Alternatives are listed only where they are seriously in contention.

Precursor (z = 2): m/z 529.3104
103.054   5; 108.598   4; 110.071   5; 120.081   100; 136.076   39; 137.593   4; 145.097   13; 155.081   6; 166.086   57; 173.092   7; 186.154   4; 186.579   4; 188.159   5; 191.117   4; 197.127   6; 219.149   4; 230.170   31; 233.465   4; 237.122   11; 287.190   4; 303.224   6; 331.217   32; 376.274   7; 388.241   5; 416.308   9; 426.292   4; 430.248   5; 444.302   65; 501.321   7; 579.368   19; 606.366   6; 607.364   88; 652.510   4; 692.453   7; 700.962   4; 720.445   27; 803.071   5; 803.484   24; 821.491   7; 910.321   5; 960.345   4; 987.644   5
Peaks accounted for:
mz,ion
166.086,y1 +F
237.122,y2 +A
331.217,b1 +(+229.16)-T
444.302,b2 +L
607.364,b3 +Y
720.445,b4 +L
821.491,b5 +T
426.292,b2-18
803.484,b5-18
303.224,a1
416.308,a2
579.368,a3
692.453,a4
145.097,TA-28 internal
155.081,TA-18 internal
173.092,TA internal
120.081,immonium F
136.076,immonium Y
230.170,tag ion
Interpretation: (+229.16)-TLYLTAF (confidence 99%)
Modifications: a TMT 6/10/11-plex tag on the N-terminus; Formula: C49[13C]4H81N8[15N]O13; Theoretical neutral mass: 1056.6058 Da; Precursor mass error: +0.4 ppm; Intensity explained: 84%; Bonds covered: 6 of 6; From protein: Complement component 5 (C5, A0A0F6QMJ3); Species: Bos taurus; Precursor neutral mass: 1056.606 Da; Specificity: one end was not made by the enzyme; Stretches of unproven order: none

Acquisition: The origin of the sample is Bos taurus. The study asks how the plasma proteome of dairy cows changes during the transition from late pregnancy to early lactation, and whether it differs between over-conditioned (high body condition score) and normal cows. Plasma from 5 cows per group at days -49, +7 and +21 relative to calving was measured by TMT 10plex quantitative proteomics, with a pooled internal standard in each plex. Experimental condition: strain: Holstein; material: blood plasma. The protein sample was treated with trypsin for digestion. Mass spectrometer: Q Exactive Plus.